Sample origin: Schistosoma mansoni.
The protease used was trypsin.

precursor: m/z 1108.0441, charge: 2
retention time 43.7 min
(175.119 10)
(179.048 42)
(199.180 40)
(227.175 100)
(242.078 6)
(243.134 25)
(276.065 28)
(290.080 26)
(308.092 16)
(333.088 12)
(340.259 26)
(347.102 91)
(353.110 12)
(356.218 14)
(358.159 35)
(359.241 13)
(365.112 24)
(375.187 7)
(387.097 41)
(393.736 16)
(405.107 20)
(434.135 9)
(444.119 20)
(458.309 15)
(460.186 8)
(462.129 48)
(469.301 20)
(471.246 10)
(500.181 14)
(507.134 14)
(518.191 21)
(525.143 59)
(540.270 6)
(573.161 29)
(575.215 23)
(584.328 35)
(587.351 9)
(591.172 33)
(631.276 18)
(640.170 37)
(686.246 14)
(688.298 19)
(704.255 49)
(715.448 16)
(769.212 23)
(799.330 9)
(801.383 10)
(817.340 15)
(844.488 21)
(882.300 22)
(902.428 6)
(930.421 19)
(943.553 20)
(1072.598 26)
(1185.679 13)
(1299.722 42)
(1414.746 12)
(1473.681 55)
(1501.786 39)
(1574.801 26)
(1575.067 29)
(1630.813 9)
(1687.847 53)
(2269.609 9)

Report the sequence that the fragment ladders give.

At charge 2+, a precursor m/z of 1108.0441 gives a neutral mass of 2214.074 Da.

y-ion series, C-terminus onward, starting at 19.018 (water plus a proton):
y1 175.119: +156.101 = R
y3 359.241: +184.122 = a mass that would fit A + L/I
y4 458.309: +99.068 = V
y5 587.351: +129.042 = E
y6 715.448: +128.097 = K
y7 844.488: +129.040 = E
y8 943.553: +99.065 = V
y9 1072.598: +129.045 = E
y10 1185.679: +113.081 = L/I
y11 1299.722: +114.043 = N
y12 1414.746: +115.024 = D
y13 1501.786: +87.040 = S
y14 1630.813: +129.027 = E
y15 1687.847: +57.034 = G
The whole peptide (MH+) lies 527.23 above the last y ion, matching a gap that this step does not resolve

These steps get as far as [gap 527.23]GESDNLEVEKEV[gap 184.122]R, leaving the gaps open. Leu and Ile weigh the same, so both are written L.

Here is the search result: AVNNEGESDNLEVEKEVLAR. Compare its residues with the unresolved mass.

AVNNE weighs 527.234, for the gap of 527.23.
LA weighs 184.121, for the gap of 184.122.
Total: 2214.076 Da calculated, 2214.074 Da from the precursor.

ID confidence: secure
Peak annotations: y15+ 1687.847, y11+ 1299.722, y13+ 1501.786, y9+ 1072.598, y7+ 844.488, y8+ 943.553, y6+ 715.448, y4+ 458.309, y10+ 1185.679, y3+ 359.241, y12+ 1414.746, y1+ 175.119, y14+ 1630.813, y5+ 587.351